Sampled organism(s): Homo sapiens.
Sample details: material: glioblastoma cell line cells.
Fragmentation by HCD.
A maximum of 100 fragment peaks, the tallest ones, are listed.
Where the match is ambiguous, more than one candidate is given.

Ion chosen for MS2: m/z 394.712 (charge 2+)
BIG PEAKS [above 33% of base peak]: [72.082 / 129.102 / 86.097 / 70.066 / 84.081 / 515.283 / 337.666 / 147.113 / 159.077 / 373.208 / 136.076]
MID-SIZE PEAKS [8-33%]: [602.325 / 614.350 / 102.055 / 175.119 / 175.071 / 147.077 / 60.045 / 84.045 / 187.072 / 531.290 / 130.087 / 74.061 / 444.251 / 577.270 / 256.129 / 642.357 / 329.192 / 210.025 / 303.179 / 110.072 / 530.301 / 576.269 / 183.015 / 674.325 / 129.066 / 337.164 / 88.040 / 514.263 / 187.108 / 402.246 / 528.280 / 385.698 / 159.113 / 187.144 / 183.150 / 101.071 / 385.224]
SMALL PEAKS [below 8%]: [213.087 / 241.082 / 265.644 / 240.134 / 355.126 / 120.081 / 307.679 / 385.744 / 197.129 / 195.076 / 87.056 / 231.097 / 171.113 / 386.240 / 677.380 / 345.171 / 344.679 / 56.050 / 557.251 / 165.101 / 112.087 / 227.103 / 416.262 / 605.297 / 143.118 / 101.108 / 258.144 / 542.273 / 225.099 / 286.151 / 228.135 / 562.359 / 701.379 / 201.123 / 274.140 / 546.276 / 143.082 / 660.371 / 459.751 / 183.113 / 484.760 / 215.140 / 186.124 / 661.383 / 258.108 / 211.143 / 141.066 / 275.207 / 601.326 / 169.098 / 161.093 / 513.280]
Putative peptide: SSVAAPEK (prob. 99%)
Mods: none; Explained intensity: 46%; Cleavages seen: 6 of 7; Protein: Protein SCAF11 (SCAF11, Q99590); Residues whose order the peaks leave open: P6-E7
Peaks accounted for: 147.113 y1, 373.208 y3, 444.251 y4, 515.283 y5, 258.144 y5 2+, 614.350 y6, 307.679 y6 2+, 701.379 y7, 175.071 b2, 274.140 b3, 129.102 y1-H2O, 130.087 y1-NH3, 256.129 b3-H2O, 60.045 a1, 147.077 a2, 240.134 AAP internal, 70.066 Imm-P, 72.082 Imm-V, 84.045 Imm-E-H2O, 84.081 Imm-K-NH3, 101.108 Imm-K, 102.055 Imm-E